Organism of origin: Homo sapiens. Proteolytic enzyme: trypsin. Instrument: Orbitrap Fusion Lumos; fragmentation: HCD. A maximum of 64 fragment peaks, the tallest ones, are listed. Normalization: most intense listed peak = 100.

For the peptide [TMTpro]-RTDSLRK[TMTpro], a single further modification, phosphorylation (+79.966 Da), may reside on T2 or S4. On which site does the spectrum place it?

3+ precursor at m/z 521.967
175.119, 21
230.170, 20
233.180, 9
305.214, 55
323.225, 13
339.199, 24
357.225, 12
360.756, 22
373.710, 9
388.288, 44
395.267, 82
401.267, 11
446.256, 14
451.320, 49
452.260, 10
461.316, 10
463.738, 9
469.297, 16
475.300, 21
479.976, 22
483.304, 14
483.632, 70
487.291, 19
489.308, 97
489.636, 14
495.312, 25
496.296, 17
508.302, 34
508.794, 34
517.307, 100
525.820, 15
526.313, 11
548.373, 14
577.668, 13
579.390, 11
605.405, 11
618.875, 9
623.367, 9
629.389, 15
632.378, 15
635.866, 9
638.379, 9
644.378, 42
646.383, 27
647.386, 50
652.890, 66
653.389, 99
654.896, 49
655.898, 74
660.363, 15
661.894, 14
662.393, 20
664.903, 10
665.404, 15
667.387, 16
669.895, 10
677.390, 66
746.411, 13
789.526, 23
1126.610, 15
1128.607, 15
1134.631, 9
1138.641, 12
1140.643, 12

Site assignment: S4 ([TMTpro]-RTDS[Phospho]LRK[TMTpro]). Agreement with b3(2+) at 339.199 and b3 at 677.390 is found for S4 but not for T2.

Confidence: very likely
Assignments: tag ion 305.21 | b3(2+) 339.20 | y3(2+) 360.76 | b4-H3PO4(2+) 373.71 | y4-H3PO4(2+) 395.27 | y1 451.32 | b1 461.32 | precursor-H3PO4(3+) 489.31 | b6-H3PO4(2+) 508.30 | b3-NH3 660.36 | b3 677.39 | b4-H3PO4 746.41 | y4-H3PO4 789.53